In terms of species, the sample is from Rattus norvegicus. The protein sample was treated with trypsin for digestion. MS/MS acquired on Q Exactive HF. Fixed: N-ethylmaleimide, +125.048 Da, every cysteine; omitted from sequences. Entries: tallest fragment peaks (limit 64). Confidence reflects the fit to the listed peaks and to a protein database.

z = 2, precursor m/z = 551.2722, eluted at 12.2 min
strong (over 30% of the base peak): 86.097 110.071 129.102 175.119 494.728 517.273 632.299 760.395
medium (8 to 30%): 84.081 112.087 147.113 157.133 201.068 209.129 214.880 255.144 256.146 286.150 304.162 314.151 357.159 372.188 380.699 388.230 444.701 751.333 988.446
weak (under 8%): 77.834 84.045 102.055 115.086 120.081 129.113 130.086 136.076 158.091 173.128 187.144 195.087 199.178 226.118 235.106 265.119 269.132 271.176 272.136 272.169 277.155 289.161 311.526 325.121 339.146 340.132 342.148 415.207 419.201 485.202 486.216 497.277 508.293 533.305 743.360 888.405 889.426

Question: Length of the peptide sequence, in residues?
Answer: Length: 8 residues.

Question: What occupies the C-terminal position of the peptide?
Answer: The residue is arginine (R).

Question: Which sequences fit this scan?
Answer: ICKDEVNR (confident)

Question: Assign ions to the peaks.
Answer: 175.12 (y1), 289.16 (y2), 388.23 (y3), 517.27 (y4), 632.30 (y5), 760.40 (y6), 380.70 (y6^2+), 988.45 (y7), 494.73 (y7^2+), 342.15 (b2), 158.09 (y1-NH3), 272.14 (y2-NH3), 743.36 (y6-NH3), 372.19 (y6-NH3^2+), 486.22 (y7-NH3^2+), 314.15 (a2), 357.16 (int. CK), 84.05 (immonium E-H2O), 84.08 (immonium K-NH3), 86.10 (immonium L/I), 102.06 (immonium E), 112.09 (immonium R-NH3), 129.11 (immonium R)

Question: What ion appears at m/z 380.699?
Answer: Ion: y6^2+. m/z: 380.699. Corresponds to the last 6 residues (KDEVNR), charge 2+.

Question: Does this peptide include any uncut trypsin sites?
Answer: The peptide has 1, after K3.

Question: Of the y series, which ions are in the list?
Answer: y1, y2, y3, y4, y5, y6 and y7.

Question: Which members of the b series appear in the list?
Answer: b2.